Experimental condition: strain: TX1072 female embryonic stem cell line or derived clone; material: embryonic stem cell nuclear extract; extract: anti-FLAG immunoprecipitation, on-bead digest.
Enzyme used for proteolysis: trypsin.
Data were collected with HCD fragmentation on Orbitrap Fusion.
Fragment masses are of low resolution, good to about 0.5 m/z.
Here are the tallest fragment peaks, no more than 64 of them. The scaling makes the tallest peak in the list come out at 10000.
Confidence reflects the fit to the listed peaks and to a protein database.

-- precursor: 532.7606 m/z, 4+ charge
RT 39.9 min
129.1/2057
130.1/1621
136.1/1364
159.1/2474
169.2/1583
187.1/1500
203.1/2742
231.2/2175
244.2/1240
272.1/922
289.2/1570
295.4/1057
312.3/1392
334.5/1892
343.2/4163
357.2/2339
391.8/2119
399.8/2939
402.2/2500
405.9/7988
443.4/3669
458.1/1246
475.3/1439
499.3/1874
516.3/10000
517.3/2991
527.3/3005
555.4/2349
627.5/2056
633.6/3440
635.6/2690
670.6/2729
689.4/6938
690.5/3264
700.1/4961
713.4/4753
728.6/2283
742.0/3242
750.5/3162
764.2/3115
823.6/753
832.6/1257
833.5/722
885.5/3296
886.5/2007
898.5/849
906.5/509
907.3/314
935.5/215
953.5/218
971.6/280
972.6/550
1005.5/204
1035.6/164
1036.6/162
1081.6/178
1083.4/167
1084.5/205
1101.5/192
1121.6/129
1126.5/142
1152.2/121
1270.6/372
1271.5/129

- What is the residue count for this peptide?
  17 residues long.

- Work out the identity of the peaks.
    136.1 Imm-Y
  203.1 a2
  231.2 b2
  272.1 y2-17
  289.2 y2
  402.2 y3
  499.3 y4-17
  516.3 y4
  517.3 y4+i
  555.4 y13^3
  633.6 y15^3
  635.6 b10^2
  689.4 b6
  690.5 b6+i
  700.1 b11^2
  713.4 y6-17
  750.5 b12^2
  764.2 y12^2
  823.6 y13-18^2
  832.6 y13^2
  1005.5 y8
  1270.6 b10
  1271.5 b10+i

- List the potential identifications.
  TESFHSYRDFQTLNLNR
Probability correct: 99%

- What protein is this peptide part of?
  BTB/POZ domain-containing protein KCTD3 (Kctd3, Q8BFX3), residues 663 to 679.

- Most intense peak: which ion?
  The signal at m/z 516.3 is annotated y4: the last 4 residues (NLNR), charge 1+.

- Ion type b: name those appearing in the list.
  b2, b6, b10, b11 and b12.